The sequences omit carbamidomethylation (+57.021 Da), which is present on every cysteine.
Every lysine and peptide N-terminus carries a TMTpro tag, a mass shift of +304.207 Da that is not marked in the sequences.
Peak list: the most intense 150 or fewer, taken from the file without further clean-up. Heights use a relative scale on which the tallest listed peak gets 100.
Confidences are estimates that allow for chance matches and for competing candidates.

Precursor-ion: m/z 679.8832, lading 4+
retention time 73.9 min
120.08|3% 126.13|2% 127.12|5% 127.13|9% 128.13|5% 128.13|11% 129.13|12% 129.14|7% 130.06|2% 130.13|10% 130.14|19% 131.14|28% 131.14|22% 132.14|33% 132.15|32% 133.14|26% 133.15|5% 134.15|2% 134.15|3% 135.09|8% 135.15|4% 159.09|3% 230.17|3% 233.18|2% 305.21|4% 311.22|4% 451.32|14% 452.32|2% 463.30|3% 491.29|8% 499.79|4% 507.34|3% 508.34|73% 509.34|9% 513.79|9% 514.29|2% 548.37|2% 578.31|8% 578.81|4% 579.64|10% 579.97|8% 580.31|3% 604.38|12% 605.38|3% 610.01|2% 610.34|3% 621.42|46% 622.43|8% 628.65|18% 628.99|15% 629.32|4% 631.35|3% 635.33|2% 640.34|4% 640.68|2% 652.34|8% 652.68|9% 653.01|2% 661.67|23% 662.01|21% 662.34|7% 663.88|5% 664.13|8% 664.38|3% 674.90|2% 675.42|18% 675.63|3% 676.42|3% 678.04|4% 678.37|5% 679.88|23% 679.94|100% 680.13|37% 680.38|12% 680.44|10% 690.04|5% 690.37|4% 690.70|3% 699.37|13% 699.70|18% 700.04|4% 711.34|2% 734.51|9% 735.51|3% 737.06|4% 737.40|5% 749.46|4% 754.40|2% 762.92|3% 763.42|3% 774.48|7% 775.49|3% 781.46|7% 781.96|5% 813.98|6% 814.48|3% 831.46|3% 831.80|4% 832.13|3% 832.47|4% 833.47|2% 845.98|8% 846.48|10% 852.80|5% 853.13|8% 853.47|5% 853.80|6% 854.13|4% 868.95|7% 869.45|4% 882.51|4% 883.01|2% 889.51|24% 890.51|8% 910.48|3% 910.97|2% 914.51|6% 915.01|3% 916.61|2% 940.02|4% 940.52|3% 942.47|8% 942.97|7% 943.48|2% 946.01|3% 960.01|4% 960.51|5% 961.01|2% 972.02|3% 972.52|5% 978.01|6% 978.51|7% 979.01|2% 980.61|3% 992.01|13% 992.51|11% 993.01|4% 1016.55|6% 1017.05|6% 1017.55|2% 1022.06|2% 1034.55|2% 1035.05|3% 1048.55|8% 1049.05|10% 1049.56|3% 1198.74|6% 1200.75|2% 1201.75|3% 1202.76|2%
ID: WLAVDHENVRPDM[+15.9949]VLLGK, firm, 99%
Modified residues: oxidation on M13
Molecular formula: C110[13C]14H200N28[15N]4O33S
Calculated mass: 2715.5027 Da
Protein match: Ornithine aminotransferase, mitochondrial (Oat, P29758)
Residues: 275-292
Organism: Mus musculus
Order not shown by the fragments: P11-D12
What each peak is: 126.13: reporter ion, 127.12: reporter ion, 127.13: reporter ion, 128.13: reporter ion, 128.13: reporter ion, 129.13: reporter ion, 129.14: reporter ion, 130.13: reporter ion, 130.14: reporter ion, 131.14: reporter ion, 131.14: reporter ion, 132.14: reporter ion, 132.15: reporter ion, 133.14: reporter ion, 133.15: reporter ion, 134.15: reporter ion, 134.15: reporter ion, 135.15: reporter ion, 159.09: imm(W), 305.21: tag ion, 311.22: y3++, 451.32: y1, 452.32: y1 isotope, 463.30: a1, 491.29: b1, 508.34: y2, 509.34: y2 isotope, 513.79: b6++, 514.29: b6++ isotope, 578.31: b7++, 578.81: b7++ isotope, 579.64: b12+++, 579.97: b12+++ isotope, 580.31: b12+++ 2nd isotope, 604.38: b2, 605.38: b2 isotope, 610.01: y13+++, 610.34: y13+++ isotope, 621.42: y3, 622.43: y3 isotope, 628.65: b13+++, 628.99: b13+++ isotope, 629.32: b13+++ 2nd isotope, 635.33: b8++, 661.67: b14+++, 662.01: b14+++ isotope, 662.34: b14+++ 2nd isotope, 663.88: parent-CH4SO++++, 664.13: parent-CH4SO++++ isotope, 664.38: parent-CH4SO++++ 2nd isotope, 674.90: y9++, 675.42: b3, 675.63: parent-NH3++++, 676.42: b3 isotope, 679.88: parent++++, 680.13: parent++++ isotope, 680.38: parent++++ 2nd isotope, 699.37: b15+++, 699.70: b15+++ isotope, 700.04: b15+++ 2nd isotope, 734.51: y4, 735.51: y4 isotope, 737.06: b16+++, 737.40: b16+++ isotope, 749.46: y11-CH4SO++, 754.40: b10-NH3++, 762.92: b10++, 763.42: b10++ isotope, 774.48: b4, 775.49: b4 isotope, 781.46: y11++, 781.96: y11++ isotope, 813.98: y12-CH4SO++, 814.48: y12-CH4SO++ isotope, 845.98: y12++, 846.48: y12++ isotope, 868.95: b12++, 869.45: b12++ isotope, 882.51: y13-CH4SO++, 883.01: y13-CH4SO++ isotope, 889.51: b5, 890.51: b5 isotope, 914.51: y13++, 915.01: y13++ isotope, 916.61: y6-CH4SO, 940.02: y14-CH4SO++, 940.52: y14-CH4SO++ isotope, 942.47: b13++, 942.97: b13++ isotope, 943.48: b13++ 2nd isotope, 972.02: y14++, 972.52: y14++ isotope, 980.61: y6, 992.01: b14++, 992.51: b14++ isotope, 993.01: b14++ 2nd isotope, 1048.55: b15++, 1049.05: b15++ isotope, 1049.56: b15++ 2nd isotope

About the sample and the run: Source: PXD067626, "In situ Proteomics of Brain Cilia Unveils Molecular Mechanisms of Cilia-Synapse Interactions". The biological material was derived from Mus musculus. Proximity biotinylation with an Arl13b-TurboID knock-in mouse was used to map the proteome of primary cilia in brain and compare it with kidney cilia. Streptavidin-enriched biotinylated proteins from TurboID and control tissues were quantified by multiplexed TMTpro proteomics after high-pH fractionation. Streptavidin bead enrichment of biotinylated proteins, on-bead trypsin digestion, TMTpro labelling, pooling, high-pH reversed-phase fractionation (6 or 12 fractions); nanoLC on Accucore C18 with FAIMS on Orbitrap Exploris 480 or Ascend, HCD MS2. Experimental condition: extract: streptavidin-enriched biotinylated proteins; fraction: fraction 10. The digest was prepared with trypsin. Precursors were fragmented using HCD.